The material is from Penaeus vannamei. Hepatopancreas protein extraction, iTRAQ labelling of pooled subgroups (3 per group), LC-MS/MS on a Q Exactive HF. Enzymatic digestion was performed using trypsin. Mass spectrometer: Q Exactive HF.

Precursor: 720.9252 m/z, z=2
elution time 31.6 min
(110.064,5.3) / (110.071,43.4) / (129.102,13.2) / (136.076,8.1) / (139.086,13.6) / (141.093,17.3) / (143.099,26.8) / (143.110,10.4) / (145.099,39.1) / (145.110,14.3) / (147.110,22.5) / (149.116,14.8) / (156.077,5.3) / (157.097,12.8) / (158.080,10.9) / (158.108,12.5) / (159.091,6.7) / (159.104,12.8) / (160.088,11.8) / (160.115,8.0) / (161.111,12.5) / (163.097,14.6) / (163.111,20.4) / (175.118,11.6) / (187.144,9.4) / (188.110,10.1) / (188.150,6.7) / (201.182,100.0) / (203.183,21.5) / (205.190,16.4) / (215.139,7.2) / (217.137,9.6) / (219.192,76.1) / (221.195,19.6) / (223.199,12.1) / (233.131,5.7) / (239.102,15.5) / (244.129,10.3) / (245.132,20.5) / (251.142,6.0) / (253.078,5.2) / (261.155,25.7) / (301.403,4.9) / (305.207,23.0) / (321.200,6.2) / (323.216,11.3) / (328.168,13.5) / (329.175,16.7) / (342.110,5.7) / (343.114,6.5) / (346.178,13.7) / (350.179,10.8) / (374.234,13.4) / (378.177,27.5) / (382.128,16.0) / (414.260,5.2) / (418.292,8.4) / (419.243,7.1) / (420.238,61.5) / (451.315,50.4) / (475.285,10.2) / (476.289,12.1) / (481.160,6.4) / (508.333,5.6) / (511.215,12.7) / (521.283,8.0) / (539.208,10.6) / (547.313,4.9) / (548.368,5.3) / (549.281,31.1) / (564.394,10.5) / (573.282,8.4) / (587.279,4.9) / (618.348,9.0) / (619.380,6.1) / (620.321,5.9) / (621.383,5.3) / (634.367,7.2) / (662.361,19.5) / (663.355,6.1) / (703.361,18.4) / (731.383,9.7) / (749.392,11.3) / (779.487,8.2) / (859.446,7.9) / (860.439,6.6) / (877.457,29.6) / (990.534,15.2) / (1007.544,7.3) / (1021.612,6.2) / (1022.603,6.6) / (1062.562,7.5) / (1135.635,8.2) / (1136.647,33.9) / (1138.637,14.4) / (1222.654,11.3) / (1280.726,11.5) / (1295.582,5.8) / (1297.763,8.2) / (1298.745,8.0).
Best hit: (itraq8)-DELSQIK(itraq8)
Posterior probability: 95%
Mods: an iTRAQ 8-plex tag on the N-terminus and an iTRAQ 8-plex tag on K7
Formula: C49[13C]14H109N15[15N]2O20
Calculated mass: 1439.8445 Da
Precursor mass error: -6.0 ppm
Intensity explained: 19%
Bond coverage: 6 of 6
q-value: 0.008
Protein match: Dystonin (C7M84_001424, A0A423TTR8)
Position in protein: 2814-2820
Organism: Penaeus vannamei
Order not shown by the fragments: none
Assigned peaks: {"b1": 420.238, "y1": 451.315, "a2": 521.283, "b2": 549.281, "y2": 564.394, "a3": 634.367, "b3": 662.361, "b4-H2O": 731.383, "b4": 749.392, "y4": 779.487, "b5-H2O": 859.446, "b5": 877.457, "b6": 990.534, "y6": 1021.612}